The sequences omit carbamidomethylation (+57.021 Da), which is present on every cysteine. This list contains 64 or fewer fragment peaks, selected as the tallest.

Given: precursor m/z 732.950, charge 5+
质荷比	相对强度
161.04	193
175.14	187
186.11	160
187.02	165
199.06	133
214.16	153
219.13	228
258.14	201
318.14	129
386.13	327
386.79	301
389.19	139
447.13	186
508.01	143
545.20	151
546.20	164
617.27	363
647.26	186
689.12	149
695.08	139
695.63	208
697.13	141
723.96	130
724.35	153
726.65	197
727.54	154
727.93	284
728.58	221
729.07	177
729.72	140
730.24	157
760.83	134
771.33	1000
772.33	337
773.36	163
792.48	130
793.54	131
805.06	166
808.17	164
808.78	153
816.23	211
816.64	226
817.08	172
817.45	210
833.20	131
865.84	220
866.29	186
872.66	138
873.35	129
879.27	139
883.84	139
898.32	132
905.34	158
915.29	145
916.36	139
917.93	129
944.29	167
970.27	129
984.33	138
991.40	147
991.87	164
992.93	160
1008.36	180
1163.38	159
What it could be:
1. KNHEEEMKEFSNQVVGQVNVEM[+15.9949]DATPGIDLTR	0.90
Elemental formula: C153H246N44O56S2; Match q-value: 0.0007; From protein: Keratin, type I cytoskeletal 13 (KRT13, P13646); Position in protein: 241-272; Neutral mass: 3659.714 Da; Order not fixed by the main ion series: K1-M7, K8-V14, V15-T25, P26-G27, I28-D29, L30-T31
Annotated peaks:
- y1, 175.14
- y3, 389.19
- y5, 617.27
- y7, 771.33
- y7 2+, 386.13
- b7, 898.32
- b14 2+, 865.84
- b8-H2O or b17 2+, 1008.36
- y7 isotope, 772.33

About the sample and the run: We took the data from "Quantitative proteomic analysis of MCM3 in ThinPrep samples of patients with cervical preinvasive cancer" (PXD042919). Material from Homo sapiens was analysed. Sample details: material: cervical cytology cells (ThinPrep liquid-based sample); method: Orbitrap Fusion Lumos, DDA. Digestion was done with trypsin. Fragment m/z values are accurate only to about 0.5.